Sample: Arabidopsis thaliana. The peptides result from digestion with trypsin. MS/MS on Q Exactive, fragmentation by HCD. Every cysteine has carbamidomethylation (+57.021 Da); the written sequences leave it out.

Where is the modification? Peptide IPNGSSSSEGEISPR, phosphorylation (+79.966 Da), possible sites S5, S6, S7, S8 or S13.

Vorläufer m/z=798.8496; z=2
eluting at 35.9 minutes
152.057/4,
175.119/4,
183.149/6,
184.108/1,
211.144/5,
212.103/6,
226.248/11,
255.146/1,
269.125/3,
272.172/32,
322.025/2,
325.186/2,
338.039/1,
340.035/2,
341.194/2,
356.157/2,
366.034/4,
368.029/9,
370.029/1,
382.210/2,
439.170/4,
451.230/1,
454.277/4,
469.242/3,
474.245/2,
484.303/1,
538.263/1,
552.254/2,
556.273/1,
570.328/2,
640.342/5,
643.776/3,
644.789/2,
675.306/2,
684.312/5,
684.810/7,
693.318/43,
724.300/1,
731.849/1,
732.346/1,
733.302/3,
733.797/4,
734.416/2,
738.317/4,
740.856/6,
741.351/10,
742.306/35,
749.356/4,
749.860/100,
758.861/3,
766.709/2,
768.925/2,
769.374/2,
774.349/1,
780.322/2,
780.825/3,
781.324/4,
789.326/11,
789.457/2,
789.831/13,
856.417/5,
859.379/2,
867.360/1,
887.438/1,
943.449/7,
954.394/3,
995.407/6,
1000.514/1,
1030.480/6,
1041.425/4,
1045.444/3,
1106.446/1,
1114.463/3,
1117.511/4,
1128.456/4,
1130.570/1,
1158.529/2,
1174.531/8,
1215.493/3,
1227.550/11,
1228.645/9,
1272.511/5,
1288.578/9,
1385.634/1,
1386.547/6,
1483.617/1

The modification is on S13: IPNGSSSSEGEIS(+79.97)PR. The signal assigned to y(3) at 439.170, y(6) at 738.317 and b(11) at 1045.444 is compatible with S13 and not with S8. ion(s): y(3) at 439.170, y(6) at 738.317 and b(11) at 1045.444 | fits: S13 | does not fit: S7. Take y(3) at 439.170, y(6) at 738.317 and y(9) at 1041.425: this evidence fits S13 and not S6.

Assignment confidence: 99%
Fragment matches:
- precursor-H3PO4++, 749.860
- y(14)-H3PO4++, 693.318
- y(14)++, 742.306
- y(2), 272.172
- b(13)-H3PO4, 1227.550
- y(13)-H3PO4, 1288.578
- y(12)-H3PO4, 1174.531
- y(9)-H3PO4, 943.449
- y(10)-H3PO4, 1030.480
- y(13), 1386.547
- PN internal, 212.103
- a(2), 183.149
- b(2), 211.144
- y(12), 1272.511
- y(6)-H3PO4, 640.342
- y(8)-H3PO4, 856.417
- y(9), 1041.425
- y(10), 1128.456
- y(3), 439.170
- y(14)-NH3++, 733.797
- y(11)-H3PO4, 1117.511
- y(1), 175.119
- y(6), 738.317
- y(4)-H3PO4, 454.277
- y(14)-H2O++, 733.302
- b(11), 1045.444
- y(8), 954.394
- b(5), 469.242
- y(11), 1215.493
- PNG internal, 269.125
- y(13)-H3PO4++, 644.789
- PNGS internal, 356.157
- b(12), 1158.529
- b(3), 325.186
- b(4), 382.210
- y(3)-H3PO4, 341.194
- b(9), 859.379
- y(4), 552.254
- b(6), 556.273
- y(14)-H3PO4, 1385.634
- y(7), 867.360
- y(2)-NH3, 255.146
- y(14), 1483.617
- b(6)-H2O, 538.263
- b(5)-H2O, 451.230
- PN-CO internal, 184.108